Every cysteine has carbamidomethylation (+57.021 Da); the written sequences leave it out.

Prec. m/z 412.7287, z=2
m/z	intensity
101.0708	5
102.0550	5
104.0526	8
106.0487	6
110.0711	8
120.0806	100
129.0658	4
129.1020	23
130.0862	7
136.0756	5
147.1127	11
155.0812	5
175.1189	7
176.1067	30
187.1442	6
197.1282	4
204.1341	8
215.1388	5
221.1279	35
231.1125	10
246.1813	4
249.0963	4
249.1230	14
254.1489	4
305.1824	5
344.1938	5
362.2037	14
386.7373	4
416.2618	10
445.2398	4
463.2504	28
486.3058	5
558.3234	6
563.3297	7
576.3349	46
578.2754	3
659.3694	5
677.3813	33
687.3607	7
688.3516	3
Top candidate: FTLTGTGK
Assignment confidence: 99%
Chemical formula: C37H61N9O12; Calculated monoisotopic mass: 823.4440 Da; Explained intensity: 73%; Backbone bonds with an ion: 7 of 7; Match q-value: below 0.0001; Order not fixed by the main ion series: none
Peaks accounted for:
120.08 imm(F)
129.10 y(1)-H2O
130.09 y(1)-NH3
147.11 y(1)
187.14 internal-TL-CO
197.13 internal-TL-H2O
204.13 y(2)
215.14 internal-TL
221.13 a(2)
231.11 b(2)-H2O
249.12 b(2)
305.18 y(3)
344.19 b(3)-H2O
362.20 b(3)
445.24 b(4)-H2O
463.25 b(4)
558.32 y(6)-H2O
576.33 y(6)
659.37 y(7)-H2O
677.38 y(7)

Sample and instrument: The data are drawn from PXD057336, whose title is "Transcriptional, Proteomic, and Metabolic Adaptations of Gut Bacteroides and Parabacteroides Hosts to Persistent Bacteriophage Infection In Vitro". Proteins were cut into peptides with trypsin. Acquisition: HCD on Orbitrap Exploris 480.